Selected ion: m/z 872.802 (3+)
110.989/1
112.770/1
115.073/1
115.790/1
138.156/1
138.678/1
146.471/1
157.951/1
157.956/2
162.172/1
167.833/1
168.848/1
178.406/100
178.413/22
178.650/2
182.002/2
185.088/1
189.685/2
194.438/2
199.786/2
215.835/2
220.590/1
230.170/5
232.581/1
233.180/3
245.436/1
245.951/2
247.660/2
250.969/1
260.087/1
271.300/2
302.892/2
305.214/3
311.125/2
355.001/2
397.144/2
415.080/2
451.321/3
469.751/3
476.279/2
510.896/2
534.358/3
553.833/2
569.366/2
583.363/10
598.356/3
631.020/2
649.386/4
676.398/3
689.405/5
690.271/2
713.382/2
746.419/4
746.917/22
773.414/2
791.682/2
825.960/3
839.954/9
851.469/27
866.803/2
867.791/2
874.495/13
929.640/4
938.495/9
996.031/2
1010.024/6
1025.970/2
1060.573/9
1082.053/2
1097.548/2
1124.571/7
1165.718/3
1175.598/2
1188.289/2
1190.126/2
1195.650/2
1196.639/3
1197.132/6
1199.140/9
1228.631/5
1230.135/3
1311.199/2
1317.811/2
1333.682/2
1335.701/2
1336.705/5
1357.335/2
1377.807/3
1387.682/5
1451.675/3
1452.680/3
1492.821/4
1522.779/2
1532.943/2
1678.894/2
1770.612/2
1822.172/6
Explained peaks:
851.469	prec-CH4SO³⁺
746.917	b9²⁺
874.495	y5-CH4SO
583.363	b6²⁺
1060.573	y6-CH4SO
938.495	y5
839.954	b10²⁺
1124.571	y6
1010.024	b13²⁺
689.405	b8²⁺
1387.682	y9-CH4SO
649.386	y3-CH4SO
1492.821	b9
451.321	y1
469.751	y5²⁺
305.214	intact tag
598.356	y2
1165.718	b6
676.398	b4
534.358	y2-CH4SO
1452.680	y9 isotope
1451.675	y9
1377.807	b8
1175.598	y7-CH4SO
1678.894	b10
476.279	b2
866.803	prec-H2O³⁺
713.382	y3
Potential peptides:
- [TMTpro]-GNLSGK[TMTpro]PDDWPQDM[Oxidation]K[TMTpro] - 99%
Modified residues: a TMTpro tag on the N-terminus, a TMTpro tag on K6, oxidation on M14 and a TMTpro tag on K15
Matched intensity: 39%
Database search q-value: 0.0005
Source protein: Leukocyte receptor cluster member 8 (LENG8, Q96PV6)
Residues: 280-294
Species: Homo sapiens
Order not fixed by the main ion series: G1-N2, L3-S4, G5-K6, P7-D8, P11-Q12

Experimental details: Origin (species): Homo sapiens. The sample: strain: HCT116; material: cell lysate; extract: soluble fraction after 48-58 °C heat gradient; multiplexed treatments: water control, O-acetyl-ADP-ribose, ADP-ribose, nicotinamide, NAD, AMP (1 mM each). The digest was prepared with trypsin. Peptides were fragmented with HCD and the spectra were recorded on Orbitrap Fusion Lumos.